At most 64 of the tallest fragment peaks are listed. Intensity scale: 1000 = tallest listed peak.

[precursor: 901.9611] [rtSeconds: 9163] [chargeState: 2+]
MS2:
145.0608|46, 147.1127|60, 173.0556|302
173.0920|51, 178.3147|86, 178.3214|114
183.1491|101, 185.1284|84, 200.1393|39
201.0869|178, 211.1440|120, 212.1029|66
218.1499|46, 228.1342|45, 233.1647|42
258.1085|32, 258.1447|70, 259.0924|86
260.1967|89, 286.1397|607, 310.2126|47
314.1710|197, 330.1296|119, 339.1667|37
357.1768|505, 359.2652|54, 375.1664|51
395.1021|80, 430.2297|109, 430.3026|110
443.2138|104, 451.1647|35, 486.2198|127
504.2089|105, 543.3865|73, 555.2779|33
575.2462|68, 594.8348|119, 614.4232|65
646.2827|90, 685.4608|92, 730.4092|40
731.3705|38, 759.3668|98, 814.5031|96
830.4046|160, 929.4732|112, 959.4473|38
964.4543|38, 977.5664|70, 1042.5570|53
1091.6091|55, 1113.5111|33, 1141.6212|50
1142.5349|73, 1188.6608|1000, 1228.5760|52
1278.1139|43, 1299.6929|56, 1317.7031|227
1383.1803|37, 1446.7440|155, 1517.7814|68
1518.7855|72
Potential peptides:
- [Carbamyl]-EIAEEPNYEAALAVLK, 90%
Modified residues: carbamylation on the N-terminus
Chemical formula: C80H127N19O28
Theoretical neutral mass: 1801.9098 Da
Precursor error: -1.2 ppm
Cleavages seen: 15 of 15
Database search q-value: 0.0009
Precursor neutral mass: 1801.908 Da
Order not shown by the fragments: none
Interpreted peaks: 145.0608 a1; 147.1127 y1; 173.0556 b1; 173.0920 int. AE-CO; 185.1284 int. IA; 201.0869 int. AE; 212.1029 int. PN; 258.1447 a2; 259.0924 int. EE; 260.1967 y2; 286.1397 b2; 314.1710 int. IAE; 330.1296 int. AEE; 339.1667 b3-H2O; 357.1768 b3; 359.2652 y3; 375.1664 int. PNY; 430.3026 y4; 443.2138 int. IAEE; 486.2198 b4; 504.2089 int. EPNY; 543.3865 y5; 575.2462 int. PNYEA; 594.8348 y11++; 614.4232 y6; 646.2827 int. PNYEAA; 685.4608 y7; 814.5031 y8; 977.5664 y9; 1091.6091 y10; 1188.6608 y11; 1299.6929 y12-H2O; 1317.7031 y12; 1446.7440 y13; 1517.7814 y14; 1518.7855 y14 M+1

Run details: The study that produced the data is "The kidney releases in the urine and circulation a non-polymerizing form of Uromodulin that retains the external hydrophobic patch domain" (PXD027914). Recorded for this sample: organism: Homo sapiens; method: Orbitrap Fusion Lumos, trypsin digest, EThcD. Enzyme used for proteolysis: trypsin. Fragmentation | HCD.